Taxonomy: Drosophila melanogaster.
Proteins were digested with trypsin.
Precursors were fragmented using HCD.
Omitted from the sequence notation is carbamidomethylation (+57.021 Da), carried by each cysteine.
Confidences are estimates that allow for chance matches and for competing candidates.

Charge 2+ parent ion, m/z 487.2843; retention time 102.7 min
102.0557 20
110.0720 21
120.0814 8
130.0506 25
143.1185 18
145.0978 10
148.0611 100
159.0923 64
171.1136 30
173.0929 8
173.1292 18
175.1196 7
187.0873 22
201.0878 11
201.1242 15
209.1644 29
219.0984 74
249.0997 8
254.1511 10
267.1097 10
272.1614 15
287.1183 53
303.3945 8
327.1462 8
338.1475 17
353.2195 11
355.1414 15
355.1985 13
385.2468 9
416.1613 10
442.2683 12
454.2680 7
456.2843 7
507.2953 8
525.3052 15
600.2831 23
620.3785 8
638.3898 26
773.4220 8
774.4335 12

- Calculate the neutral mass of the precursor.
  972.554 Da; that is (m/z − 1.00728) times 2.

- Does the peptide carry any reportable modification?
  No, nothing to report.

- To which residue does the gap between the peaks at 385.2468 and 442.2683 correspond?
  Taking the difference yields 57.0215, in agreement with glycine (G), residue mass 57.0215.

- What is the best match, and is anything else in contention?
  VALTGLTVAE (very likely, 95%)

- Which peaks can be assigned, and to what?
  102.0557 = imm E; 130.0506 = y1-18; 143.1185 = a2; 148.0611 = y1; 171.1136 = b2; 201.0878 = y2-18; 219.0984 = y2; 254.1511 = internal-LTG-18; 272.1614 = internal-LTG; 385.2468 = b4; 442.2683 = b5; 638.3898 = b7-18

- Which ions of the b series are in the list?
  b2, b4 and b5.

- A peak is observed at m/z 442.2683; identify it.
  The ion b5 accounts for m/z 442.2683: the first 5 residues (VALTG), charge 1+.